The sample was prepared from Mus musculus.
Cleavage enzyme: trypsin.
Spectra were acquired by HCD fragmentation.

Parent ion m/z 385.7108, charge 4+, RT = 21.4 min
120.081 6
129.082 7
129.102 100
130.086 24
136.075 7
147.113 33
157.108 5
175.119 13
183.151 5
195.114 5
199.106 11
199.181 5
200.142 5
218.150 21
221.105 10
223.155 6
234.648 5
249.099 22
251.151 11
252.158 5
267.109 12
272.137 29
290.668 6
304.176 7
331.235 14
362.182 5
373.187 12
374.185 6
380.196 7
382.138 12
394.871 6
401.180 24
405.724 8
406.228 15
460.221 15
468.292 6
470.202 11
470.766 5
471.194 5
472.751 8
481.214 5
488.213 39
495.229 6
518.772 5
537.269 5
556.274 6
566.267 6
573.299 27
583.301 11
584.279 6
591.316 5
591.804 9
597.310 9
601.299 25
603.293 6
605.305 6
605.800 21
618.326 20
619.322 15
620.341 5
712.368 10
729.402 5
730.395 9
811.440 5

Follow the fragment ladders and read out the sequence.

The 4+ precursor at m/z 385.7108 corresponds to a neutral mass of 1538.814 Da.

The y-ion series, read from the C-terminus, with a start of 19.018 (water plus a proton):
y1 147.113: +128.095 = K
y2 218.150: +71.037 = A
y3 331.235: +113.085 = L/I
y4 468.292: +137.057 = H
y6 712.368: +244.076 = a gap consistent with D + E, or M(+15.99) + P
y7 811.440: +99.072 = V
From: last y ion; to: whole peptide (MH+); difference: 728.38 = a gap, left open

b series | from N-terminus | start H+ (1.007):
b2 272.137: +271.130 = a gap consistent with D + R
b3 401.180: +129.043 = E
b4 488.213: +87.033 = S
b5 601.299: +113.086 = L/I
b6 729.402: +128.103 = K

These steps get as far as {271.130}ESLKV{244.076}HLAK, leaving the gaps open. L = Leu or Ile.

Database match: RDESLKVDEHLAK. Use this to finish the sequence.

Gap 271.130 -> RD (271.128)
Gap 244.076 -> DE (244.070)
Whole peptide: calculated 1538.805 Da, measured 1538.814.

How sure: secure, 99%
Ions assigned: 147.113 y(1)+, 218.150 y(2)+, 331.235 y(3)+, 468.292 y(4)+, 234.648 y(4)++, 712.368 y(6)+, 811.440 y(7)+, 406.228 y(7)++, 272.137 b(2)+, 401.180 b(3)+, 488.213 b(4)+, 601.299 b(5)+, 729.402 b(6)+, 605.305 b(10)++, 129.102 y(1)-H2O+, 130.086 y(1)-NH3+, 200.142 y(2)-H2O+, 470.202 b(4)-H2O+, 471.194 b(4)-NH3+, 584.279 b(5)-NH3+, 405.724 b(7)-H2O++, 373.187 a(3)+, 573.299 a(5)+, 362.182 int(EHL-H2O), 380.196 int(EHL), 382.138 int(DEH)